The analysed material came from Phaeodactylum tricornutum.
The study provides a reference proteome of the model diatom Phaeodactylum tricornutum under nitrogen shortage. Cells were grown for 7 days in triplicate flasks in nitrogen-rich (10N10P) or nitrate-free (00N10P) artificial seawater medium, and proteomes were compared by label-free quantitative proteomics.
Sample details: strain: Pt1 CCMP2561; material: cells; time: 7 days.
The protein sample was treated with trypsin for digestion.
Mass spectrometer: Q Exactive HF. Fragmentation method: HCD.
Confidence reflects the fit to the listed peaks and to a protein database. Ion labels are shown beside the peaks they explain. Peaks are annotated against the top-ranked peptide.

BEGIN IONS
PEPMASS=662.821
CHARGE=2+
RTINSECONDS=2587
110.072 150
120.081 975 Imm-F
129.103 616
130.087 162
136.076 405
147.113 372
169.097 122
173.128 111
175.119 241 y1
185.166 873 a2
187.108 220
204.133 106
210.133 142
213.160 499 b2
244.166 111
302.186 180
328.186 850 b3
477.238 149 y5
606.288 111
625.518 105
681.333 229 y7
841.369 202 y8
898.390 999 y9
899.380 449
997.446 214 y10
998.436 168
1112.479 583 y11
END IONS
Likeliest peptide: VLDVGC[+57.0215]GFGGTSR
How sure: 99%
Mods: carbamidomethylation on C6; Chemical formula: C55H89N17O19S; Theoretical neutral mass: 1323.6241 Da; Intensity explained: 62%; Protein match: Methyltransferase type 11 domain-containing protein (PTTT1_LOCUS43532, A0A8J9TKD3); Measured neutral mass: 1323.627 Da; Residues the ladder does not order: V1-L2, G7-F8, G9-S12